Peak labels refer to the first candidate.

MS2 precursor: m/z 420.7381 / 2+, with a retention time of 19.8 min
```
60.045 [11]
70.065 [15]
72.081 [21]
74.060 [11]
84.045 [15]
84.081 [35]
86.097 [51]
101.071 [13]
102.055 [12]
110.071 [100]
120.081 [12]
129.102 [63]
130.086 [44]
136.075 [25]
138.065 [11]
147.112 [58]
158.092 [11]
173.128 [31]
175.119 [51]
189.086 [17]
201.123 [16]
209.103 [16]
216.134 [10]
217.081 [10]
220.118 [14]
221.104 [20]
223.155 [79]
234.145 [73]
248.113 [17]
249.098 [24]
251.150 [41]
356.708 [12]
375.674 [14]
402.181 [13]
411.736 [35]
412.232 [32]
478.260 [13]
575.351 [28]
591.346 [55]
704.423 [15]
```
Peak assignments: 60.045 [imm S] | 84.045 [imm Q-NH3] | 86.097 [imm L/I] | 101.071 [a1] | 110.071 [imm H] | 158.092 [y1-NH3] | 175.119 [y1] | 248.113 [b2-H2O] | 249.098 [b2-NH3] | 356.708 [y6++] | 411.736 [precursor-H2O++] | 412.232 [precursor-NH3++] | 575.351 [y5]
Peptide candidates:
1) QHSSILR - probable, 90%
Molecular formula: C35H61N13O11
Precursor error: +0.4 ppm
Explained intensity: 35%
Source protein: Calsyntenin-1 (Clstn1, Q9EPL2)
Taxon: Mus musculus
Order not shown by the fragments: S3-L6

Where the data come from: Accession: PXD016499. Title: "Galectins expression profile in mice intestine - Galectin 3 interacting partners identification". The biological material was derived from Mus musculus. Jejunum enterocyte lysates (Triton X-100/NP40); lactose-agarose pull-down with on-bead trypsin/LysC digestion, or Gal3-His Ni-NTA pull-down, SDS-PAGE band, in-gel digestion, StageTip desalting; nanoLC-MS/MS on Q Exactive HF-X or Orbitrap Fusion. Conditions of this sample: strain: C57BL/6; material: jejunum enterocytes. Proteolysis was carried out with trypsin. Precursors were fragmented using HCD.